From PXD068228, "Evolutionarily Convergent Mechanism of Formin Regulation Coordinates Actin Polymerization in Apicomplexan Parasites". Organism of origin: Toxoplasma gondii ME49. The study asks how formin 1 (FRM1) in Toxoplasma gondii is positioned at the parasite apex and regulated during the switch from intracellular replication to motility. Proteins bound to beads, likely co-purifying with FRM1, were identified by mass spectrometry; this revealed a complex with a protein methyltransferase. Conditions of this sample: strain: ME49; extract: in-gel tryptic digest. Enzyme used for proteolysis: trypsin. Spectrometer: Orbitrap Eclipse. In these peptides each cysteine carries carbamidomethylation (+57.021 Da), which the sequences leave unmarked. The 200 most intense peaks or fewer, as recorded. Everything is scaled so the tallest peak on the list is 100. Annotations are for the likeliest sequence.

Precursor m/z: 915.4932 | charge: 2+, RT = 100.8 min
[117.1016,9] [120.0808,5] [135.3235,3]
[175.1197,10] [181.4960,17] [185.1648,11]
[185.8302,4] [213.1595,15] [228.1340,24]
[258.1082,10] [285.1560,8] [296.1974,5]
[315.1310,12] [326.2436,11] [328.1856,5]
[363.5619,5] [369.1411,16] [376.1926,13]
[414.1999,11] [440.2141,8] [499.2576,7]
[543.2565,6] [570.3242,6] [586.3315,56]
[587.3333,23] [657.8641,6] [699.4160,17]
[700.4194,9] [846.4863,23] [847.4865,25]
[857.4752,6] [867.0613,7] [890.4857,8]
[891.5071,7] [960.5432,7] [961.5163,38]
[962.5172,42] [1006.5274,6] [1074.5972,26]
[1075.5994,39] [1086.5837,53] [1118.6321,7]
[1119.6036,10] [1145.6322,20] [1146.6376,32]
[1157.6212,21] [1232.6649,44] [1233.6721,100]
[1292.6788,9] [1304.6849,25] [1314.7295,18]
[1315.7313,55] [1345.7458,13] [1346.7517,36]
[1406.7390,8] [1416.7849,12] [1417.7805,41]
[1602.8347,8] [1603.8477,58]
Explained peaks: y1 +R = 175.12, y4 +SGG = 376.19, y6 +PL = 586.33, y7 +L = 699.42, y8 +F = 846.49, y9 +D = 961.52, y10 +I = 1074.60, y11 +A = 1145.63, y12 +S = 1232.66, y13 +L = 1345.75, y14 +A = 1416.78, y16 +GE = 1602.83, b2 +VQ = 228.13, b3 +G = 285.16, b4 +E = 414.20, internal GEA = 258.11, internal QGE = 315.13, imm. F = 120.08, y6 13C = 587.33, y7 13C = 700.42, y9 13C = 962.52
Rank 1: VQGEALSAIDFLPLSGGR (near certain, 99%)
Molecular formula: C81H132N22O26; Calculated mass: 1828.9683 Da; Mass error: +1.9 ppm; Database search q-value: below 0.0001; Source protein: Uncharacterized protein (TGME49_297460, S8GJX1); Organism: Toxoplasma gondii; Observed mass: 1828.972 Da; Order taken from the database: V1-Q2, P13-L14, S15-G17